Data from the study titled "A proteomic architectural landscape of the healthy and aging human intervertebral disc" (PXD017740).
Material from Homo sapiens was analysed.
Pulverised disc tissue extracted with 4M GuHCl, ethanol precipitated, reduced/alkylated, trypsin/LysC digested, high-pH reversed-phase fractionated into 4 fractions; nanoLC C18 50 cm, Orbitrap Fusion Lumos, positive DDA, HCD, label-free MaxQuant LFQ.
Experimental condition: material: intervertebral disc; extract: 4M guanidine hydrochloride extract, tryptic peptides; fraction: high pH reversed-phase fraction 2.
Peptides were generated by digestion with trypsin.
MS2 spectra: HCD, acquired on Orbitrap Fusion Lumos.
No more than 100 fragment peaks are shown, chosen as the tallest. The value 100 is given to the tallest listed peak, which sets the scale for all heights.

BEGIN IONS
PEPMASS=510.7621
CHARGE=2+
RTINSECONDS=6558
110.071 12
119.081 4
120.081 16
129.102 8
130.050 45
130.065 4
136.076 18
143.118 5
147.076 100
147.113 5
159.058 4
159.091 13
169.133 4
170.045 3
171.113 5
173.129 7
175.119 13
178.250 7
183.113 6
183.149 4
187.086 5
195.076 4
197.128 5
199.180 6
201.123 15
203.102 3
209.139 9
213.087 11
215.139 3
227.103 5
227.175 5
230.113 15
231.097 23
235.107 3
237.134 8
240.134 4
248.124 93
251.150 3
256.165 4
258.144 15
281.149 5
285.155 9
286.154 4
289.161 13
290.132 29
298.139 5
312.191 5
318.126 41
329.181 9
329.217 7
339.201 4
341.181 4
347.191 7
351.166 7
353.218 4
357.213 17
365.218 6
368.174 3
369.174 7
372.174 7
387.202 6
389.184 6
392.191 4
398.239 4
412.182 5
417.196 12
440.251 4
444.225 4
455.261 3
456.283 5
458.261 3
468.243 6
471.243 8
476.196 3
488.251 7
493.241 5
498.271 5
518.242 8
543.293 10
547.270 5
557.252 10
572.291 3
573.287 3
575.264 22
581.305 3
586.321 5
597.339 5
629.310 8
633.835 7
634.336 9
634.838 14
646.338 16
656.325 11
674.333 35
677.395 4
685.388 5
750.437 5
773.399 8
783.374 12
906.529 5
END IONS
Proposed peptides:
#1 MWVTGVVTQ: 99%
PTMs: none
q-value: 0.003
Measured neutral mass: 1019.510 Da
Stretches of unproven order: M1-W2
Labelled peaks:
147.076  y1
248.124  y2
347.191  y3
318.126  b2
417.196  b3
518.242  b4
575.264  b5
674.333  b6
773.399  b7
130.050  y1-NH3
230.113  y2-H2O
231.097  y2-NH3
329.181  y3-H2O
586.321  y6-H2O
685.388  y7-H2O
557.252  b5-H2O
656.325  b6-H2O
290.132  a2
547.270  a5
646.338  a6
173.129  VT-CO internal
183.113  VT-H2O internal
201.123  VT internal
240.134  VTG-H2O internal
256.165  GVV internal
258.144  VTG internal
286.154  WV internal
357.213  VTGV internal
387.202  WVT internal
444.225  WVTG internal
159.091  imm. W